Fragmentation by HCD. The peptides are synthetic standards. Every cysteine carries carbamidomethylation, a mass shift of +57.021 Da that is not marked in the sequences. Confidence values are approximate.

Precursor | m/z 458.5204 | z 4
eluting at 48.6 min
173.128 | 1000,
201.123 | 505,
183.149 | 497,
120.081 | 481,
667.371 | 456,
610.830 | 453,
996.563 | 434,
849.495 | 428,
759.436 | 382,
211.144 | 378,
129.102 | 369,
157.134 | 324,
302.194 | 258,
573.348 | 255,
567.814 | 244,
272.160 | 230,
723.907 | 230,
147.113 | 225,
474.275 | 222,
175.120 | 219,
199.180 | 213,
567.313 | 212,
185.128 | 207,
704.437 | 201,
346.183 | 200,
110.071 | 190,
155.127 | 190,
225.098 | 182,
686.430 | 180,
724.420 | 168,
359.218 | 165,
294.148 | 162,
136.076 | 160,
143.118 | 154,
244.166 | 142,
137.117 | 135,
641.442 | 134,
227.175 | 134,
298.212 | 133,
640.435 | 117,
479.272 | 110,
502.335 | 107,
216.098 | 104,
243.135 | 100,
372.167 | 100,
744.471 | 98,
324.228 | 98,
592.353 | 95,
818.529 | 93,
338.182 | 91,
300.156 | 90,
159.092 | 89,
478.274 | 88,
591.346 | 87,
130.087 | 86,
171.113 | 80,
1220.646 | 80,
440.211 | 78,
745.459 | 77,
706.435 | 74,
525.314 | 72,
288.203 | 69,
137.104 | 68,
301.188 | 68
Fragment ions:
- 175.120: y1
- 346.183: y3
- 474.275: y4
- 573.348: y5
- 686.430: y6
- 849.495: y7
- 996.563: y8
- 567.313: y9++
- 1220.646: y10
- 610.830: y10++
- 667.371: y11++
- 723.907: y12++
- 759.436: y13++
- 201.123: b2
- 173.128: a2
- 157.134: internal LA-CO
- 185.128: internal LA
- 199.180: internal IL-CO
- 225.098: internal SH
- 227.175: internal IL
- 272.160: internal SLA
- 298.212: internal LAI
- 338.182: internal LSH
- 372.167: internal SHF
- 110.071: imm. H
- 120.081: imm. F
- 136.076: imm. Y
- 567.814: y9++ isotope
Assignment: ISLAILSHFYIVKGNR, 99%
Modified residues: none
Mass error: +0.5 ppm
Share of listed intensity explained: 61%
Cleavages seen: 13 of 15
Observed mass: 1830.052 Da
Order not fixed by the main ion series: I1-S2, G14-N15